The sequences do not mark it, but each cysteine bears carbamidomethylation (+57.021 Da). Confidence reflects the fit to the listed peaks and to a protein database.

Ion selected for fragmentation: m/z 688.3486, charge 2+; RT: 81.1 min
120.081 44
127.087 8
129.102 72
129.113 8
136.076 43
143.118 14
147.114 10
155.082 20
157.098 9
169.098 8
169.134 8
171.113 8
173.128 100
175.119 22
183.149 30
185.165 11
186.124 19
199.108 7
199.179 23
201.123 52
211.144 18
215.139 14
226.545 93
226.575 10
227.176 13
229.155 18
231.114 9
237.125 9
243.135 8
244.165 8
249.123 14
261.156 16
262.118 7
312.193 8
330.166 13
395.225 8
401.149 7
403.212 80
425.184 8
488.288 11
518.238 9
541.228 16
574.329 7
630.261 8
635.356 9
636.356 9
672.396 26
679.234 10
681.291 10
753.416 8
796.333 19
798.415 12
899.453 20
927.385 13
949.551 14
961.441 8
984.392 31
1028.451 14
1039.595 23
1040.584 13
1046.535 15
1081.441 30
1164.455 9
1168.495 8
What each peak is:
147.114 → y1
261.156 → y2
488.288 → y4
635.356 → y5
798.415 → y6
899.453 → y7
1046.535 → y8
201.123 → b2
330.166 → b3
129.102 → y1-H2O
173.128 → a2
425.184 → YFN internal
541.228 → EFTY internal
120.081 → Imm-F
136.076 → Imm-Y
Interpretation: SLEFTYFNINK - high
Backbone bonds with an ion: 8 of 10
Taxon: Fervidobacterium pennivorans

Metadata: Sample origin: Fervidobacterium pennivorans DSM 9078. Conditions of this sample: strain: DSM 9078; genome: CP003260. The proteins underwent trypsin digestion. MS used: Orbitrap Exploris 480.